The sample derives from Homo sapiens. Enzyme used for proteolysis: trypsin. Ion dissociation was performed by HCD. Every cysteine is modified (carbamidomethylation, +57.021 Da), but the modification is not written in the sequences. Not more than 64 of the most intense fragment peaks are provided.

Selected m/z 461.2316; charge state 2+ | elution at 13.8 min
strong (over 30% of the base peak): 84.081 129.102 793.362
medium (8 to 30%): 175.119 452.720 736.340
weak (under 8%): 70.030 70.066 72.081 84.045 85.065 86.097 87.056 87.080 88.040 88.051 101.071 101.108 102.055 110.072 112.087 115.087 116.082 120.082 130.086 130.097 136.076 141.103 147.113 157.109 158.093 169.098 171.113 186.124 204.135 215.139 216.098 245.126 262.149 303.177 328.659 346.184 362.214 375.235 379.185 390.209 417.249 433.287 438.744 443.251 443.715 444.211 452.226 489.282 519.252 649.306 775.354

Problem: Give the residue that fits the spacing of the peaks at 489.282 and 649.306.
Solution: Peak-to-peak difference 160.024; matches cysteine (C) with carbamidomethylation, residue mass 160.031.

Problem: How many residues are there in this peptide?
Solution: 8 amino acid residues.

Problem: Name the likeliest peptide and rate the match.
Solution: KGSCNLSR, 0.99

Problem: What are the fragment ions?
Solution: 84.081 (immonium K-NH3); 86.097 (immonium L/I); 87.056 (immonium N); 101.108 (a1); 112.087 (immonium R-NH3); 157.109 (y1-H2O); 158.093 (y1-NH3); 169.098 (b2-NH3); 175.119 (y1); 186.124 (b2); 245.126 (y2-NH3); 262.149 (y2); 375.235 (y3); 452.226 (parent-H2O++); 452.720 (parent-NH3++); 489.282 (y4); 649.306 (y5); 736.340 (y6); 775.354 (y7-H2O); 793.362 (y7)

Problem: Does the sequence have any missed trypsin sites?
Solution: 1 found, after K1.

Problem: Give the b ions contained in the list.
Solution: b2.